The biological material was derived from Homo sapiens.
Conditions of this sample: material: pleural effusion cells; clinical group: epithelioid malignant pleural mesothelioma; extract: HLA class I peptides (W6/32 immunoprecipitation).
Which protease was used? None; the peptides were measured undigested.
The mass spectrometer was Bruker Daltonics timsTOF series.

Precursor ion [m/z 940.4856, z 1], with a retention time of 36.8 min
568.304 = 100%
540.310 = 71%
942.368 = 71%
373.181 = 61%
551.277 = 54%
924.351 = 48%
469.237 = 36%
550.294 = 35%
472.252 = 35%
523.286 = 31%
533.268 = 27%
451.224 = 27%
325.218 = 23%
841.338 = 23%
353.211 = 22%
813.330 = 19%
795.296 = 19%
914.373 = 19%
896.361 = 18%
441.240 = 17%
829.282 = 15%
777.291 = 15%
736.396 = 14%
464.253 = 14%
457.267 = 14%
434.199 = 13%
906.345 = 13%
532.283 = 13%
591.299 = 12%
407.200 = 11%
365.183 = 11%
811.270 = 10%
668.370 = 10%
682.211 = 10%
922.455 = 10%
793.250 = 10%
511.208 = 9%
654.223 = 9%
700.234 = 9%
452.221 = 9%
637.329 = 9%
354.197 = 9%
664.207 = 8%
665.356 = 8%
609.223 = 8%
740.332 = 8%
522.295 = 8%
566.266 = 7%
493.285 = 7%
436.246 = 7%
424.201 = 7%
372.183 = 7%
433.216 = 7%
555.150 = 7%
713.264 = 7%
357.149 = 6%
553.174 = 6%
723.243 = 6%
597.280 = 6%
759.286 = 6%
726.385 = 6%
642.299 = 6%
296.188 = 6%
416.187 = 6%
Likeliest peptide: SQGPVVPAW - very high
Modified residues: none
Theoretical neutral mass: 939.4814 Da
Bond coverage: 5 of 8
Source protein: Forkhead box protein P3 (FOXP3, Q9BZS1)
Residues: 287-295
Species: Homo sapiens
Measured neutral mass: 939.478 Da
Order not fixed by the main ion series: S1-G3, P4-V5
Ion assignments: 568.304 [b6]; 540.310 [a6]; 373.181 [y3]; 551.277 [b6-NH3]; 469.237 [b5]; 550.294 [b6-H2O]; 472.252 [y4]; 451.224 [b5-H2O]; 353.211 [internal GPVV]; 441.240 [a5]; 736.396 [b8]; 668.370 [y6]; 452.221 [b5-H2O iso1]; 665.356 [b7]